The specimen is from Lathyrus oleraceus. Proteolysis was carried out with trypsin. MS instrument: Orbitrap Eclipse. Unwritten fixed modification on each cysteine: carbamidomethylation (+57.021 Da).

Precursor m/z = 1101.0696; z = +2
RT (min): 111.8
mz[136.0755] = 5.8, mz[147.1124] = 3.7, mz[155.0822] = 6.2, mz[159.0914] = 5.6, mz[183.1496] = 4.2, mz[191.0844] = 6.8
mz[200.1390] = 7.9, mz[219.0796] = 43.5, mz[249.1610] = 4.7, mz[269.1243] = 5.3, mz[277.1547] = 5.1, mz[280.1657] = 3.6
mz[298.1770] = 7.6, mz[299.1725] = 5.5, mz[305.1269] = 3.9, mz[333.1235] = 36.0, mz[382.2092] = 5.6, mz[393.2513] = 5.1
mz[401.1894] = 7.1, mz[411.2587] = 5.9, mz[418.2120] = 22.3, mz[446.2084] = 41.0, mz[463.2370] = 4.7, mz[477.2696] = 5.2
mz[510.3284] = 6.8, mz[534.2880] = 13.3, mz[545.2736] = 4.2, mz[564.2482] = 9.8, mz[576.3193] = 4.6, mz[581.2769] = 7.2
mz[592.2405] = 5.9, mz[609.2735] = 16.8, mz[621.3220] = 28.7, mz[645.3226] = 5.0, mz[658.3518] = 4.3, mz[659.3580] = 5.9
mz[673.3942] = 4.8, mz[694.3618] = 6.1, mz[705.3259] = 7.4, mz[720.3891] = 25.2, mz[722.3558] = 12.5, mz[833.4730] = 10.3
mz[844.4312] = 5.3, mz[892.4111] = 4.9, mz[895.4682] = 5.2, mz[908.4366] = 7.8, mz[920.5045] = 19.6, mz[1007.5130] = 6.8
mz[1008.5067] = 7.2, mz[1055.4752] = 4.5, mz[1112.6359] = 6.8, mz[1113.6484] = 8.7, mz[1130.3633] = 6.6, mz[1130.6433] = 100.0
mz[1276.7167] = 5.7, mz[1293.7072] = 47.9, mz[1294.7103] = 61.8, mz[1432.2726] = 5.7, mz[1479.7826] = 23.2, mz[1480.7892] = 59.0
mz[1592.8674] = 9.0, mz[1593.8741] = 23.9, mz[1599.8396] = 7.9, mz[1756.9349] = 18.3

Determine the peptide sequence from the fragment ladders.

For the precursor at m/z 1101.0696 in charge state 2+, the neutral mass is 2200.125 Da.

y series, read from the C-terminus, beginning at water plus a proton (19.018):
y1 147.1124: +128.0946 = K
y 477.2696: +330.1572 = an open gap
y 534.2880: +57.0184 = G
y 621.3220: +87.0340 = S
y 720.3891: +99.0671 = V
y 833.4730: +113.0839 = L/I
y 920.5045: +87.0315 = S
y 1130.6433: +210.1388 = tentatively L/I + P, order unknown
y 1293.7072: +163.0639 = Y
y 1479.7826: +186.0754 = W
y 1592.8674: +113.0848 = L/I
Spacing between the final y ion and MH+: 608.26 = an open gap

Start at 1.007 (a proton) and follow the b series from the N-terminus:
b2 219.0796: +218.0723 = tentatively A + M(+15.99), or M + S, order unknown
b3 333.1235: +114.0439 = N
b4 446.2084: +113.0849 = L/I
b5 609.2735: +163.0651 = Y
b6 722.3558: +113.0823 = L/I
b7 908.4366: +186.0808 = W

These steps get as far as {218.0723}NLYLWY{210.1388}SLVSG{330.1572}K, leaving the gaps open. L = Leu or Ile.

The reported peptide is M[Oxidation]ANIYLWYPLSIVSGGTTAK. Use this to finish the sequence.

M[Oxidation]A weighs 218.073, for the gap of 218.0723.
PL weighs 210.137, for the gap of 210.1388.
GTTA weighs 330.154, for the gap of 330.1572.
Peptide mass: 2200.124 Da (calculated).

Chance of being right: 0.99
Assignments: 147.1124: y1, 477.2696: y5, 534.2880: y6, 621.3220: y7, 720.3891: y8, 833.4730: y9, 920.5045: y10, 1130.6433: y12, 1293.7072: y13, 1479.7826: y14, 1592.8674: y15, 219.0796: b2, 333.1235: b3, 446.2084: b4, 609.2735: b5, 722.3558: b6, 908.4366: b7, 200.1390: y2-H2O, 1112.6359: y12-H2O, 155.0822: b2-CH4SO, 269.1243: b3-CH4SO, 382.2092: b4-CH4SO, 545.2736: b5-CH4SO, 592.2405: b5-NH3, 705.3259: b6-NH3, 844.4312: b7-CH4SO, 191.0844: a2, 305.1269: a3, 418.2120: a4, 581.2769: a5, 694.3618: a6, 249.1610: int IY-CO, 277.1547: int IY, 280.1657: int PLS-H2O, 298.1770: int PLS, 299.1725: int ANI, 411.2587: int PLSI, 463.2370: int YLW, 510.3284: int PLSIV, 576.3193: int IYLW, 136.0755: imm Y, 159.0914: imm W, 1113.6484: y12-H2O isotope, 1294.7103: y13 isotope